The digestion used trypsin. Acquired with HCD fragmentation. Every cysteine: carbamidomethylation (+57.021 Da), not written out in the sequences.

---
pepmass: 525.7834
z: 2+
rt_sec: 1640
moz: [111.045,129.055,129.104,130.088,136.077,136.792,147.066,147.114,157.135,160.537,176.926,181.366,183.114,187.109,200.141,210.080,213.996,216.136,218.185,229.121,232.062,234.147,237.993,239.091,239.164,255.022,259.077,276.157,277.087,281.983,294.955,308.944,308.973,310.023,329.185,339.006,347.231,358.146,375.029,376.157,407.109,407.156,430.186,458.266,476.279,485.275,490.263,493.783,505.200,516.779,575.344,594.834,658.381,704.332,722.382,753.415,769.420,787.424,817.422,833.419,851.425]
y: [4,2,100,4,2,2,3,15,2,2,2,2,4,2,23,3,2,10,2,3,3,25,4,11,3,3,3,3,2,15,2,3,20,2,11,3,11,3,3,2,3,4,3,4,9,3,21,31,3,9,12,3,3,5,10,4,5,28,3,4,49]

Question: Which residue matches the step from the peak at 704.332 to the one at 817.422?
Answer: Gap of 113.090 observed, consistent with residue mass 113.084 for leucine or isoleucine (L/I).

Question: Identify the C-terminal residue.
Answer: Lysine (K).

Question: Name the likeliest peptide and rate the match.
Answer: AKEM(ox)VELSK [almost certain, 99%]

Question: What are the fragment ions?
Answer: 129.104 is y1-H2O, 130.088 is y1-NH3, 147.114 is y1, 183.114 is b2-NH3, 200.141 is b2, 216.136 is y2-H2O, 229.121 is internal VE, 234.147 is y2, 259.077 is internal EM(ox)-H2O, 277.087 is internal EM(ox), 329.185 is b3, 347.231 is y3, 358.146 is internal EM(ox)V-H2O, 376.157 is internal EM(ox)V, 458.266 is y4-H2O, 476.279 is y4, 490.263 is y8^2, 493.783 is prec-CH4SO^2, 505.200 is internal EM(ox)VE, 516.779 is prec-H2O^2, 575.344 is y5, 658.381 is y6-CH4SO, 704.332 is b6, 722.382 is y6, 787.424 is y7-CH4SO, 817.422 is b7, 833.419 is y7-H2O, 851.425 is y7